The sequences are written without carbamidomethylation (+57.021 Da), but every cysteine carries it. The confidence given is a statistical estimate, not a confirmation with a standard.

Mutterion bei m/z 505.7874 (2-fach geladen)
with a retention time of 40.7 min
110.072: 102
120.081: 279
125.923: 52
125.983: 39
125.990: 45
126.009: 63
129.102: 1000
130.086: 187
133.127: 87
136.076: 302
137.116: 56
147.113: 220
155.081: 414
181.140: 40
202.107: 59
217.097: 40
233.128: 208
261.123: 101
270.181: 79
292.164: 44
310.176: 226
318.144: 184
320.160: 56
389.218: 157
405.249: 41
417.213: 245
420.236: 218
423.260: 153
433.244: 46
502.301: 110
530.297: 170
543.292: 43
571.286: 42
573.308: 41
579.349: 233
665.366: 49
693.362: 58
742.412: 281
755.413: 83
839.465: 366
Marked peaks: 147.113: y1 +K, 310.176: y2 +Y, 423.260: y3 +L, 579.349: y5 +GV, 742.412: y6 +Y, 839.465: y7 +P, 420.236: y7++, 129.102: y1-H2O, 130.086: y1-NH3, 292.164: y2-H2O, 405.249: y3-H2O, 571.286: b5-NH3, 270.181: int GVL, 318.144: int PYG, 320.160: int YGV, 417.213: int PYGV, 433.244: int YGVL, 530.297: int PYGVL, 693.362: int PYGVLY, 136.076: immonium Y
Proposed peptide: [Carbamyl]-KPYGVLYK - 99%
Modifications: carbamylation on the N-terminus | Precursor mass error: +0.6 ppm | Cleavages seen: 6 of 7 | Protein match: Ribosome production factor 2 homolog (RPF2, Q9H7B2) | Protein's organism: Homo sapiens | Precursor neutral mass: 1009.560 Da | Order not fixed by the main ion series: G4-V5

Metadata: The sample was sourced from Homo sapiens. The study asks how HSP90 inhibition kills Burkitt lymphoma cells, after a compound screen across 17 Burkitt lymphoma cell lines. Global proteome and phosphotyrosine profiling were done in Burkitt lymphoma lines (Daudi, DG75) treated with an HSP90 inhibitor, and in cells expressing constitutively active TEL-SYK. Enzymatic digestion was performed using trypsin. The data were collected using HCD fragmentation.